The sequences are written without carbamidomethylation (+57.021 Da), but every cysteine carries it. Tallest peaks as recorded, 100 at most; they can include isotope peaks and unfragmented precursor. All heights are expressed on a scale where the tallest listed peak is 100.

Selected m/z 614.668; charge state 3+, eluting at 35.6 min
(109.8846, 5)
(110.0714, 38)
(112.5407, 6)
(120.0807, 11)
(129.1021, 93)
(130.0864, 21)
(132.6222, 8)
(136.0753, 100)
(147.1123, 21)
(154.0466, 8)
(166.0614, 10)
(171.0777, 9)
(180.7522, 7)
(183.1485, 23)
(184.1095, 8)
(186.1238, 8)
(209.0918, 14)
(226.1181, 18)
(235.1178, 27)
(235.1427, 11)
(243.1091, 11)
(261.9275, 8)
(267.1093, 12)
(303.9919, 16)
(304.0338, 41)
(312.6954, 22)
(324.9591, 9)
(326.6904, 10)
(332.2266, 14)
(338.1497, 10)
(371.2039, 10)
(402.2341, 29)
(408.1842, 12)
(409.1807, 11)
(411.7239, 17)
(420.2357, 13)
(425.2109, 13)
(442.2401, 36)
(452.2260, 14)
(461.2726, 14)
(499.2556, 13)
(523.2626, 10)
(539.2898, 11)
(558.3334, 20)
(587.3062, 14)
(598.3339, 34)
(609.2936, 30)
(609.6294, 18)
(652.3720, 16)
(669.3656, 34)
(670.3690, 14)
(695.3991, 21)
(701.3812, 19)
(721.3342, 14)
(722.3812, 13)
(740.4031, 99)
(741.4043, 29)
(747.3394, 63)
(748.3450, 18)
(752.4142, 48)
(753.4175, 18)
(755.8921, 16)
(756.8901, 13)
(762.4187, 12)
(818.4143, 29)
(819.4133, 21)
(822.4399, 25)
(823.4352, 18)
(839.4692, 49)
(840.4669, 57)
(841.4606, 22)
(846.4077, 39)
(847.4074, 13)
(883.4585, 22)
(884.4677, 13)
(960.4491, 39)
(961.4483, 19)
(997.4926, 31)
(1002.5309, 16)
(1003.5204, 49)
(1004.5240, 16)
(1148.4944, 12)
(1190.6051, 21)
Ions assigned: 136.08: immonium Y; 740.40: y7; 129.10: y1-H2O; 840.47: b8; 839.47: y8; 1003.52: b9; 110.07: immonium H; 442.24: b4; 669.37: y6; 598.33: y5; 741.40: y7 isotope; 822.44: b8-H2O; 1190.61: y11; 147.11: y1; 130.09: y1-NH3; 226.12: QP internal; 411.72: b8-H2O²⁺; 1004.52: b9 isotope; 652.37: b6; 755.89: b14²⁺; 1002.53: y9; 452.23: HEGK internal; 587.31: b11²⁺; 332.23: y3; 670.37: y6 isotope; 461.27: y4; 420.24: y8²⁺; 722.38: b7-NH3; 425.21: b4-NH3; 267.11: HE internal; 409.18: AAHE internal; 243.11: NQ internal; 539.29: b5; 326.69: b6²⁺; 186.12: GK internal
Peptide: KANQPISTYVAAHEGKK
Reliability: 99%
Alternatives: none in contention
Modifications: none | Calculated mass: 1840.9795 Da | Share of listed intensity explained: 52% | Neutral mass: 1840.982 Da
Looks chimeric with: AREFEGGVNMGHRPGTK, charge 3, m/z 614.97; its peaks: 402.23: y4; 558.33: y5; 747.34: b7; 752.41: y7; 846.41: b8; 883.46: y8; 960.45: b9; 997.49: y9

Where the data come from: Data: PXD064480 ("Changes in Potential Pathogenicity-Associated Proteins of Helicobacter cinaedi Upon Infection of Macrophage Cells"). Organism: Helicobacter cinaedi CCUG 18818 = ATCC BAA-847. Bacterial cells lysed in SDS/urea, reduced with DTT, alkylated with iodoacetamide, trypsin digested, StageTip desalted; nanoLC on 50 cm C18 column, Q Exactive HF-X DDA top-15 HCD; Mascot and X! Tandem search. Recorded for this sample: strain: ATCC BAA-847. Digestion was done with trypsin.